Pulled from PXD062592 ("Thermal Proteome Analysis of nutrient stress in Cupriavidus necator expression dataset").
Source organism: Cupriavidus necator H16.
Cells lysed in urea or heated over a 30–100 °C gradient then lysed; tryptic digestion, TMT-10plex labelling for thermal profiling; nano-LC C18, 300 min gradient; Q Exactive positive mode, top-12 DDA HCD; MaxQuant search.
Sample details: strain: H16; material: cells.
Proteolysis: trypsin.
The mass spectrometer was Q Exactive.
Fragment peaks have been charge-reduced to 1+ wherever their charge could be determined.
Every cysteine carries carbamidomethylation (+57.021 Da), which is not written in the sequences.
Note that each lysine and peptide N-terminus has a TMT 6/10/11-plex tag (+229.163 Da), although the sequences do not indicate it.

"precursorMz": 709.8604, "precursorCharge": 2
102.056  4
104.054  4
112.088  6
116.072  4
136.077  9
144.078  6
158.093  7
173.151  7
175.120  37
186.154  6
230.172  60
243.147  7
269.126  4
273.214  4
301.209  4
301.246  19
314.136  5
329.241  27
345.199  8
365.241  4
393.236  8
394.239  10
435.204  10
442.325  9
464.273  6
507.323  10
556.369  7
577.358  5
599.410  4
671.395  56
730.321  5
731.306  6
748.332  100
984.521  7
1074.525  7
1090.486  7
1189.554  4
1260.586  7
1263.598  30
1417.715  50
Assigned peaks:
y1 +R: 175.120
y3 +ME: 435.204
y6 +PSE: 748.332
y9 +IND: 1090.486
b1 +V: 329.241
b2 +I: 442.325
b3 +N: 556.369
b4 +D: 671.395
b7 +PSE: 984.521
y1-NH3: 158.093
y6-H2O: 730.321
y6-NH3: 731.306
a1: 301.246
PSE internal: 314.136
imm E: 102.056
imm M: 104.054
imm R-NH3: 112.088
whole tag: 230.172
Possible peptides: {"VINDPSEMER": 0.99}
Formula: C56[13C]4H100N15[15N]O21S
Monoisotopic mass: 1417.7074 Da
Error: -0.8 ppm
Explained intensity: 65%
Protein match: Phosphoenolpyruvate synthase (ppsA, Q0KA33)
Residues: 379-388
Neutral mass: 1417.706 Da
Order not fixed by the main ion series: P5-E7, M8-E9